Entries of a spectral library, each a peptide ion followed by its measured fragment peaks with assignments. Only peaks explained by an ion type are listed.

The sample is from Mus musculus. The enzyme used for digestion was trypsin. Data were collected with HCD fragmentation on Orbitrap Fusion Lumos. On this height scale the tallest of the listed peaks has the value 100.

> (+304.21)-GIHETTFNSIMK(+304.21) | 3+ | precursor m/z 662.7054
```
110.071 : 30 [imm H]
305.215 : 35 [tag ion]
306.693 : 33 [b3++]
371.215 : 45 [b4++]
412.733 : 27 [b5-H2O++]
421.740 : 19 [b5++]
451.320 : 100 [y1]
463.257 : 41 [b6-H2O++]
472.263 : 19 [b6++]
475.320 : 42 [b2]
582.361 : 69 [y2]
637.329 : 21 [b9-H2O++]
695.445 : 15 [y3]
782.477 : 22 [y4]
```
P(correct): 99%

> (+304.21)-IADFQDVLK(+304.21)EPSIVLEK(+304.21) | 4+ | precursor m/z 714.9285
```
120.081 : 44 [imm F]
185.092 : 10 [internal-PS]
244.093 : 22 [internal-QD]
280.165 : 11 [internal-PSI-H2O]
298.175 : 12 [internal-PSI]
305.214 : 31 [tag ion]
391.162 : 11 [internal-DFQ]
397.244 : 9 [internal-PSIV]
418.298 : 26 [b1]
451.320 : 79 [y1]
489.336 : 25 [b2]
546.394 : 18 [internal-LK(+304.21)]
562.353 : 29 [y2-H2O]
580.363 : 90 [y2]
604.363 : 100 [b3]
675.437 : 25 [y3-H2O]
693.447 : 68 [y3]
751.432 : 39 [b4]
760.488 : 10 [internal-DVLK(+304.21)]
792.517 : 25 [y4]
819.989 : 50 [b9++]
826.019 : 14 [y9++]
879.490 : 16 [b5]
882.563 : 13 [y10++]
884.511 : 66 [b10++]
968.046 : 10 [b12-NH3++]
994.517 : 72 [b6]
1089.683 : 22 [y7]
1093.584 : 18 [b7]
```
P(correct): 99%

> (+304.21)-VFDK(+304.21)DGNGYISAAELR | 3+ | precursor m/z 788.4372
```
136.076 : 6 [imm Y]
158.092 : 5 [y1-NH3]
175.119 : 26 [y1]
288.203 : 36 [y2]
305.215 : 15 [tag ion]
376.289 : 10 [a1]
404.283 : 27 [b1]
551.353 : 7 [b2]
607.358 : 29 [b5++]
646.354 : 13 [y6]
666.378 : 18 [b3]
692.890 : 6 [b7++]
721.402 : 8 [b8++]
759.433 : 7 [y7]
782.425 : 7 [parent-H2O+++]
802.932 : 16 [b9++]
849.464 : 22 [y13++]
859.473 : 8 [b10++]
922.502 : 5 [y8]
979.524 : 11 [y9]
980.506 : 15 [y15++]
1093.566 : 13 [y10]
1150.586 : 100 [y11]
1247.601 : 6 [y12-H2O]
1265.612 : 15 [y12]
```
P(correct): 99%

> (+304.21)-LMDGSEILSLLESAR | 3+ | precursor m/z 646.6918
```
102.055 : 10 [imm E]
173.128 : 4 [internal-LS-CO]
175.119 : 10 [y1]
201.123 : 5 [internal-LS]
246.155 : 3 [y2]
296.197 : 5 [internal-ILS-H2O]
314.207 : 3 [internal-ILS]
316.161 : 3 [y3-NH3]
333.188 : 18 [y3]
390.303 : 3 [a1]
418.299 : 17 [b1]
462.231 : 20 [y4]
549.340 : 15 [b2]
575.315 : 39 [y5]
664.368 : 14 [b3]
688.399 : 20 [y6]
721.388 : 23 [b4]
757.423 : 3 [y7-H2O]
775.432 : 75 [y7]
790.410 : 19 [b5-H2O]
808.422 : 17 [b5]
870.505 : 4 [y8-H2O]
888.516 : 45 [y8]
909.468 : 9 [a6]
919.451 : 12 [b6-H2O]
937.463 : 100 [b6]
1001.601 : 11 [y9]
1032.537 : 3 [b7-H2O]
1050.546 : 18 [b7]
1232.649 : 6 [b9-H2O]
```
P(correct): 99%